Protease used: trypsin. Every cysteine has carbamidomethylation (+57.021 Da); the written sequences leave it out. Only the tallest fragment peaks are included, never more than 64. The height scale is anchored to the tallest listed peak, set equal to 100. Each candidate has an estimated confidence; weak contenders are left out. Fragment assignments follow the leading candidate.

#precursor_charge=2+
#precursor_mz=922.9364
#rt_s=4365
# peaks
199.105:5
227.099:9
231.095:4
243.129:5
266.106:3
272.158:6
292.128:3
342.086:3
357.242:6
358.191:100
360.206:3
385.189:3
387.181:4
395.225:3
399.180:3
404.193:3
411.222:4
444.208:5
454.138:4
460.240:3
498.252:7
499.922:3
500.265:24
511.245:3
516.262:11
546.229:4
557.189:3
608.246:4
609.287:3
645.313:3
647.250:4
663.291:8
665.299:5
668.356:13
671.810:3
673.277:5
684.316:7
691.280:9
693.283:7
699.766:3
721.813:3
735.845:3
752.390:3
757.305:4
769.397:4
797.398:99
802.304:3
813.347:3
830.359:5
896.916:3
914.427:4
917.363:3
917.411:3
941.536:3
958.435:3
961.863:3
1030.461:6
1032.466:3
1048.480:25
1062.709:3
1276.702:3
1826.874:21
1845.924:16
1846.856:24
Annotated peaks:
y3 +PEL: 358.19
y5 +GT: 516.26
b3 +ITG: 272.16
b5 +LD: 500.27
b7 +PA: 668.36
b8 +E: 797.40
y2-H2O: 243.13
y5-H2O: 498.25
y9-H2O: 1030.46
precursor-NH3 2+: 914.43
internal TP: 199.11
internal EP: 227.10
internal TGLD: 387.18
internal PCFQGT: 691.28
Hits:
1. ITGLDPAEPCFQGTPEL (90%)
Monoisotopic mass: 1843.8662 Da; Share of listed intensity explained: 54%; Cleavages seen: 6 of 16; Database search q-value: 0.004; Observed mass: 1843.858 Da